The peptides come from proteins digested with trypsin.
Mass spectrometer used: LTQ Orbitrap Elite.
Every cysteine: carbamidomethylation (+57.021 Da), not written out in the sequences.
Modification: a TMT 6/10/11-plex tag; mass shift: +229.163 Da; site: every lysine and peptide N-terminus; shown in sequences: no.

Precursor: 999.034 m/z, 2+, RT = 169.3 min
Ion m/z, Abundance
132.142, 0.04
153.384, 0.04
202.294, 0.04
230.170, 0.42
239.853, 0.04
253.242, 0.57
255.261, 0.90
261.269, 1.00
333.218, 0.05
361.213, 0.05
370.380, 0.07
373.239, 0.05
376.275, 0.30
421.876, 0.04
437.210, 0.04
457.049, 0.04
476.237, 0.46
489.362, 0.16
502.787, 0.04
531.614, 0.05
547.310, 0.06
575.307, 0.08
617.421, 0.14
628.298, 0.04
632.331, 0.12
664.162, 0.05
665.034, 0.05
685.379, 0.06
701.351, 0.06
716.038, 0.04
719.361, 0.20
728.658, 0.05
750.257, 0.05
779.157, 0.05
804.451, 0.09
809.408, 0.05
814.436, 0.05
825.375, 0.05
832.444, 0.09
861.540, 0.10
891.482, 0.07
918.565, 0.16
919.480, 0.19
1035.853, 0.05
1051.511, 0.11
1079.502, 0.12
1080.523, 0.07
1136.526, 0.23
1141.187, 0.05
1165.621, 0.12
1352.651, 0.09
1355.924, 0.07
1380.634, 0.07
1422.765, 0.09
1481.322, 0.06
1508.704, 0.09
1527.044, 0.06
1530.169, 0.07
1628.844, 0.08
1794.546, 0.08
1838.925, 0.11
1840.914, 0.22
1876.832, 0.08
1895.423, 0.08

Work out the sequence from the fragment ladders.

The neutral mass of the precursor (m/z 999.034, 2+) is 1996.053 Da.

y series, C-terminal residue first, counted from water plus a proton (19.018):
y1 376.275: +357.257 = K(+229.16)
y2 489.362: +113.087 = L/I
y3 617.421: +128.059 = Q
y5 861.540: +244.119 = perhaps F + P, or L/I + M (order unknown)
y6 918.565: +57.025 = G
y8 1165.621: +247.056 = perhaps C(+57.02) + S (order unknown)
y? 1422.765: +257.144 = perhaps R + T (order unknown)
The whole peptide (MH+) lies 574.30 above the last y ion, matching residues left unassigned

b series, read from the N-terminus, beginning at a proton (1.007):
b1 361.213: +360.206 = M with the terminal +229.16
b2 476.237: +115.024 = D
b3 575.307: +99.070 = V
b4 632.331: +57.024 = G
b5 719.361: +87.030 = S
b6 832.444: +113.083 = L/I
b7 919.480: +87.036 = S
b8 1079.502: +160.022 = C(+57.02)
b9 1136.526: +57.024 = G
b11 1380.634: +244.108 = perhaps F + P, or L/I + M, or M(+15.99) + P (order unknown)
b12 1508.704: +128.070 = Q
From the final b ion to the full peptide (MH+, water subtracted): 470.35 = perhaps K(+229.16) + L/I (order unknown)

From these steps alone: MDVGSLSCG{244.108}QLK. Any L could be I.

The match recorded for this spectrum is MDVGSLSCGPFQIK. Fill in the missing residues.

244.108 Da is PF, whose residues add up to 244.121.
The peptide's calculated mass is 1996.053 Da.

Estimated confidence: 99%
Interpreted peaks: 230.170 [intact tag]; 333.218 [a1]; 361.213 [b1]; 376.275 [y1]; 476.237 [b2]; 489.362 [y2]; 547.310 [a3]; 575.307 [b3]; 617.421 [y3]; 632.331 [b4]; 701.351 [b5-H2O]; 719.361 [b5]; 804.451 [a6]; 814.436 [b6-H2O]; 832.444 [b6]; 861.540 [y5]; 891.482 [a7]; 918.565 [y6]; 919.480 [b7]; 1051.511 [a8]; 1079.502 [b8]; 1136.526 [b9]; 1165.621 [y8]; 1352.651 [a11]; 1380.634 [b11]; 1422.765 [y11]; 1508.704 [b12]